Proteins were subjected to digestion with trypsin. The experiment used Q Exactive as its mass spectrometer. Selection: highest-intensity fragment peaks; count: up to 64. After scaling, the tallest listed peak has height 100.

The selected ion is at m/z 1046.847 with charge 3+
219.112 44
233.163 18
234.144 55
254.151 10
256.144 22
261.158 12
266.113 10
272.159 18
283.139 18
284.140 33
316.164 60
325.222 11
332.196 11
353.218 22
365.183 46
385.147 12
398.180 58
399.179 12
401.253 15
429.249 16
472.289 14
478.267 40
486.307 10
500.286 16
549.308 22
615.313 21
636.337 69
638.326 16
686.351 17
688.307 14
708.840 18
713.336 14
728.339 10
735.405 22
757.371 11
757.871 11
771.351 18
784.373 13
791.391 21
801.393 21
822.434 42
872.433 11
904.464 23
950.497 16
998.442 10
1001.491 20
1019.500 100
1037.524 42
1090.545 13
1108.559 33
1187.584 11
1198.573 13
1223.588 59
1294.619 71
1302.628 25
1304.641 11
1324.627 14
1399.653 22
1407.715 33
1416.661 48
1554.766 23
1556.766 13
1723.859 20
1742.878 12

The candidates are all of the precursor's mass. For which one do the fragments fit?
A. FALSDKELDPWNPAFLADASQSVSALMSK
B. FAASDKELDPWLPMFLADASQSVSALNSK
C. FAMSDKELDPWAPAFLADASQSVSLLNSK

Result: A, FALSDKELDPWNPAFLADASQSVSALMSK.

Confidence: firm, 99%
Explained peaks:
| m/z | ion |
|---|---|
| 1019.500 | b9 |
| 1294.619 | y13 |
| 636.337 | y6 |
| 316.164 | internal PAF |
| 1223.588 | y12 |
| 398.180 | internal PWN |
| 234.144 | y2 |
| 1416.661 | b12 |
| 365.183 | y3 |
| 219.112 | b2 |
| 1037.524 | y10 |
| 822.434 | y8 |
| 478.267 | y4 |
| 284.140 | internal PW |
| 1407.715 | y14 |
| 1108.559 | y11 |
| 1302.628 | b11 |
| 904.464 | b8 |
| 1554.766 | y15 |
| 256.144 | internal PW-CO |
| 549.308 | y5 |
| 1399.653 | b12-NH3 |
| 735.405 | y7 |
| 615.313 | internal PAFLAD |
| 791.391 | b7 |
| 1001.491 | b9-H2O |
| 233.163 | internal FL-CO |
| 708.840 | b12 2+ |
| 283.139 | internal NPA |
| 272.159 | internal ALS |
| 429.249 | internal PAFL |
| 500.286 | internal PAFLA |
| 950.497 | y9 |
| 713.336 | internal PWNPAF |
| 784.373 | b14-NH3 2+ |
| 1090.545 | y11-H2O |
| 261.158 | internal FL |
| 757.871 | b13 2+ iso1 |
| 332.196 | b3 |
| 757.371 | b13 2+ |
| 254.151 | internal ALS-H2O |